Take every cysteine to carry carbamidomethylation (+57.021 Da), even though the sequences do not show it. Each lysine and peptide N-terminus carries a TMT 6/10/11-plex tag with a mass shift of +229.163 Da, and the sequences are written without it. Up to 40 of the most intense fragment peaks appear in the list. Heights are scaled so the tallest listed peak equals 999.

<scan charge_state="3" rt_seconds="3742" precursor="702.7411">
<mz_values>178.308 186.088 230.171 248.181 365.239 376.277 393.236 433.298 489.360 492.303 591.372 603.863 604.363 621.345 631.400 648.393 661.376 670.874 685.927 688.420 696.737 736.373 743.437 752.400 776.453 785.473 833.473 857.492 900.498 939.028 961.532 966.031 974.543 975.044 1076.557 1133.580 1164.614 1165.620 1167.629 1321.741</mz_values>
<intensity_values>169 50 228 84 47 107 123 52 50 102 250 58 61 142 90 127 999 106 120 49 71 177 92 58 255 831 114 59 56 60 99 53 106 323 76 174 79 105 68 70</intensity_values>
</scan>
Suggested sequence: YIDDLKDPGPTGK
Confidence in the match: 99%
Formula: C87[13C]12H159N18[15N]3O28; Monoisotopic mass: 2105.1977 Da; Share of listed intensity explained: 58%; Bonds covered: 9 of 12; Precursor neutral mass: 2105.201 Da
Fragment matches: y1 +K 376.277; y2 +G 433.298; y4 +PT 631.400; y5 +G 688.420; y6 +P 785.473; y7 +D 900.498; y9^2+ +LK 685.927; y10^2+ +D 743.437; y12^2+ +ID 857.492; b1 +Y 393.236; b3 +ID 621.345; b4 +D 736.373; b6^2+ +LK 603.863; b7 +D 1321.741; b7^2+ 661.376; a1 365.239; p-18^3+ 696.737; whole tag 230.171; b6^2+ isotope 604.363

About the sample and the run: Sample: Arabidopsis thaliana. Seedlings lysed in urea/SDS buffer, FASP digestion, TMT6 labelling, offline pre-fractionation on Ultimate 3000, nano-LC-MS/MS on Orbitrap Fusion Lumos with EASY-nLC; Proteome Discoverer 2.1 and Scaffold Q+. The sample: strain: Col-4; material: seedlings; genotype: wild type; medium: half-strength Murashige and Skoog, 1% sucrose, agar; fraction: 5. Proteins were digested with trypsin. Fragmentation by HCD; spectra measured on Orbitrap Fusion Lumos.